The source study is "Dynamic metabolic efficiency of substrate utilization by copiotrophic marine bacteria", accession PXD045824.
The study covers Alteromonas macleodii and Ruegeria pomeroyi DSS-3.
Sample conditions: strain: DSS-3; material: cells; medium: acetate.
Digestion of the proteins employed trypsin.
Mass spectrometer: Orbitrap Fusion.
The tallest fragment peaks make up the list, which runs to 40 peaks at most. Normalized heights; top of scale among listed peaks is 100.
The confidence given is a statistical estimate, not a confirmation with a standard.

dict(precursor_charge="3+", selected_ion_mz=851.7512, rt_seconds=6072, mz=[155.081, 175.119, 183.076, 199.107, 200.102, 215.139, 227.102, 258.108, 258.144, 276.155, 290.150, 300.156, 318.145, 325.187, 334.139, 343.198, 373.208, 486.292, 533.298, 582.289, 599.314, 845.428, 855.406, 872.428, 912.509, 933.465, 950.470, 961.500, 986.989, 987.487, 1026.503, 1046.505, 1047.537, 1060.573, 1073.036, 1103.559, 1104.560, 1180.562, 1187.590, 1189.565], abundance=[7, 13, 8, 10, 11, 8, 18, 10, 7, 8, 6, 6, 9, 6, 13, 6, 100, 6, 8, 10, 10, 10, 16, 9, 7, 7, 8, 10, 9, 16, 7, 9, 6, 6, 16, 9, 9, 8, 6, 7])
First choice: AGITANAIC[+57.0215]PGYIATEM[+15.9949]VM[+15.9949]AIPEK, probability 0.90
Error: -0.3 ppm
Bond coverage: 10 of 23
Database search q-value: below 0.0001
From protein: Acetoacetyl-CoA reductase (phbB, Q5LXA9)
Residues: 168-191
Protein's organism: Ruegeria pomeroyi
Order taken from the database: A1-T4, A5-A7, I8-C9, P10-G11, I13-A14, T15-E16, M17-A20, E23-K24
Assignments:
  155.08 internal-PG
  199.11 internal-PE-28
  215.14 internal-IT
  227.10 internal-PE
  258.14 y2-18
  276.16 y2
  318.15 internal-PGY
  325.19 b4-18
  343.20 b4
  373.21 y3
  486.29 y4
  582.29 b7-17
  599.31 b7
  855.41 b9-17
  872.43 b9
  950.47 y8
  1026.50 b11
  1180.56 y10
  1187.59 y11-64
  1189.57 b12